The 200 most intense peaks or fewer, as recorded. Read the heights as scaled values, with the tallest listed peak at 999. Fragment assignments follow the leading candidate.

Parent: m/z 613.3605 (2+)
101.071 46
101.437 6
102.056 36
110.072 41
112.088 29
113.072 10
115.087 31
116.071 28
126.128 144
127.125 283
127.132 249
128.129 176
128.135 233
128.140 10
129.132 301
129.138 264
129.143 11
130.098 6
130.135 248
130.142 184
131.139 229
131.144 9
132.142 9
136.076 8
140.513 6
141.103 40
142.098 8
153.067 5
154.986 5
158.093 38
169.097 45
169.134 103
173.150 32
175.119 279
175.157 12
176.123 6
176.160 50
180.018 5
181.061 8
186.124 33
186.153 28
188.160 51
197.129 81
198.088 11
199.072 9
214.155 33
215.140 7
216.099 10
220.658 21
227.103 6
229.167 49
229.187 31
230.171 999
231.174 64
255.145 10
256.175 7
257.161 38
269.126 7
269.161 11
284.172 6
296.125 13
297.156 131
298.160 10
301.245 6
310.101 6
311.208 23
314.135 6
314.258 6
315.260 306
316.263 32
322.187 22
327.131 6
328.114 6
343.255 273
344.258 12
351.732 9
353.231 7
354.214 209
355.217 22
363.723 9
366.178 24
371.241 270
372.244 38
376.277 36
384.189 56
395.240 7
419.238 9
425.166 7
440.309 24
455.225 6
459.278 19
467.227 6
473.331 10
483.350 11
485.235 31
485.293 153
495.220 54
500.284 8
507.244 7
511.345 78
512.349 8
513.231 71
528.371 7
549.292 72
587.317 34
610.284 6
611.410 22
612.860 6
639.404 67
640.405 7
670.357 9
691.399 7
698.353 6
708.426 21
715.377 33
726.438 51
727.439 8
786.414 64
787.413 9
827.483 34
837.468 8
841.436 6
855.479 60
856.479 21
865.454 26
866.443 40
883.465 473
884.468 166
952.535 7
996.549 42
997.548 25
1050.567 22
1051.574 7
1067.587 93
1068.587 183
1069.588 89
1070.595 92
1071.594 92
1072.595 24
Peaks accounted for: 175.119 = y1 +R, 371.241 = y3 +PV, 500.284 = y4 +E, 587.317 = y5 +S, 715.377 = y6 +Q, 786.414 = y7 +A, 883.465 = y8 +P, 343.255 = b1 +(+229.16)-L, 440.309 = b2 +P, 511.345 = b3 +A, 639.404 = b4 +Q, 726.438 = b5 +S, 855.479 = b6 +E, 952.535 = b7 +P, 158.093 = y1-NH3, 256.175 = y2-H2O, 257.161 = y2-NH3, 353.231 = y3-H2O, 354.214 = y3-NH3, 698.353 = y6-NH3, 865.454 = y8-H2O, 866.443 = y8-NH3, 708.426 = b5-H2O, 837.468 = b6-H2O, 315.260 = a1, 483.350 = a3, 611.410 = a4, 827.483 = a6, 141.103 = internal PA-CO, 169.097 = internal PA, 169.134 = internal PV-CO, 197.129 = internal PV, 198.088 = internal QS-H2O, 216.099 = internal QS, 227.103 = internal EP, 296.125 = internal SEP-H2O, 297.156 = internal PAQ, 314.135 = internal SEP, 384.189 = internal PAQS, 513.231 = internal PAQSE, 610.284 = internal PAQSEP, 101.071 = imm Q, 102.056 = imm E, 112.088 = imm R-NH3, 230.171 = tag ion, 126.128 = reporter ion, 127.125 = reporter ion, 127.132 = reporter ion, 128.129 = reporter ion, 128.135 = reporter ion, 128.140 = reporter ion, 129.132 = reporter ion, 129.138 = reporter ion, 129.143 = reporter ion, 130.135 = reporter ion, 130.142 = reporter ion, 131.139 = reporter ion, 131.144 = reporter ion, 132.142 = reporter ion iso1, 176.123 = y1 iso1, 231.174 = tag ion iso1, 298.160 = internal PAQ iso1, 316.263 = a1 iso1, 344.258 = b1 iso1, 355.217 = y3-NH3 iso1, 372.244 = y3 iso1, 512.349 = b3 iso1, 640.405 = b4 iso1, 727.439 = b5 iso1, 787.413 = y7 iso1, 856.479 = b6 iso1, 884.468 = y8 iso1
Putative peptide: (+229.16)-LPAQSEPVR
Estimated probability: 0.99
Lower-ranked matches: n/a
Elemental formula: C51[13C]4H93N14[15N]O16
Theoretical neutral mass: 1224.7029 Da
Share of listed intensity explained: 79%
Bonds covered: 8 of 8
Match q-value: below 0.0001
From protein: Vasodilator-stimulated phosphoprotein (Vasp, P70460)
Taxon: Mus musculus
Observed mass: 1224.706 Da
Order not shown by the fragments: none

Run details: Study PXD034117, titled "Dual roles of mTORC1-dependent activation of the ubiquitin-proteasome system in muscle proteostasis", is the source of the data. The specimen is from Mus musculus. Recorded for this sample: material: skeletal muscle. The protease here was trypsin. Instrument: Q Exactive HF.